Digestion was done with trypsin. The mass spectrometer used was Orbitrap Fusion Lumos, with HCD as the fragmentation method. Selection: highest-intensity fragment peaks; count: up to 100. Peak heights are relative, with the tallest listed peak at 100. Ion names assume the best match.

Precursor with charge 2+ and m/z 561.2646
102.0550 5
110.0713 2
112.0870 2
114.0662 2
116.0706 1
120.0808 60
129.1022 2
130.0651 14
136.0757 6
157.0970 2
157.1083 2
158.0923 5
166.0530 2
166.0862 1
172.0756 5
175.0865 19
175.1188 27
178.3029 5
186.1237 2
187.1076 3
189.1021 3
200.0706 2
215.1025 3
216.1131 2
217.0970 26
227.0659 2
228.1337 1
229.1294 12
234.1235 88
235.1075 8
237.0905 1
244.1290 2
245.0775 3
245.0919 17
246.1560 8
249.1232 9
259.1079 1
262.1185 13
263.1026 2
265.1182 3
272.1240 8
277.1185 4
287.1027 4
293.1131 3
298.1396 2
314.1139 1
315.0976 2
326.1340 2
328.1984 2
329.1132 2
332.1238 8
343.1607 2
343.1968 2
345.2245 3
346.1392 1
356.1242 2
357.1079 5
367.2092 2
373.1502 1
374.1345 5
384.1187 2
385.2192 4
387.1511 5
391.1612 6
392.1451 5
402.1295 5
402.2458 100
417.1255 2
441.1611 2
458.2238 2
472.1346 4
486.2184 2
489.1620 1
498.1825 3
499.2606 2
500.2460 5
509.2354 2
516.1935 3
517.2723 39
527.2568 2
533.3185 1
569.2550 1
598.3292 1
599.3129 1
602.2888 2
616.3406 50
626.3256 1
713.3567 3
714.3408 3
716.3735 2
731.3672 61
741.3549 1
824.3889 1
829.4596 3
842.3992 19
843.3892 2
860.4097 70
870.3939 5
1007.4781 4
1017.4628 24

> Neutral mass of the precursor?
First m/z − 1.00728, then × 2: 1120.515 Da.

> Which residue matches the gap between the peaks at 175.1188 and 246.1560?
Delta = 71.0372; match: alanine (A) (residue mass 71.0371).

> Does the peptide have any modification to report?
No, nothing to report.

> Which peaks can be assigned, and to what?
- y1+ +R, 175.1188
- y2+ +A, 246.1560
- y3+ +V, 345.2245
- y4+ +G, 402.2458
- y5+ +D, 517.2723
- y6+ +V, 616.3406
- y7+ +D, 731.3672
- y8+ +E, 860.4097
- y9+ +F, 1007.4781
- b2+ +NF, 262.1185
- b3+ +E, 391.1612
- y1-H2O+, 157.1083
- y1-NH3+, 158.0923
- y2-NH3+, 229.1294
- y3-NH3+, 328.1984
- y4-NH3+, 385.2192
- y5-H2O+, 499.2606
- y5-NH3+, 500.2460
- y6-H2O+, 598.3292
- y6-NH3+, 599.3129
- y7-H2O+, 713.3567
- y7-NH3+, 714.3408
- y8-H2O+, 842.3992
- y8-NH3+, 843.3892
- b2-NH3+, 245.0919
- b3-H2O+, 373.1502
- b3-NH3+, 374.1345
- b4-NH3+, 489.1620
- a2+, 234.1235
- int GV-CO, 129.1022
- int GV, 157.0970
- int DV-CO, 187.1076
- int DV, 215.1025
- int ED-H2O, 227.0659
- int GVA, 228.1337
- int ED, 245.0775
- int FE-CO, 249.1232
- int FE-H2O, 259.1079
- int VDG, 272.1240
- int FE, 277.1185
- int DGVA, 343.1607
- int DVDG, 387.1511
- int FED, 392.1451
- immonium E, 102.0550
- immonium R-NH3, 112.0870
- immonium F, 120.0808

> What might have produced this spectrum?
NFEDVDGVAR
Confidence: 0.99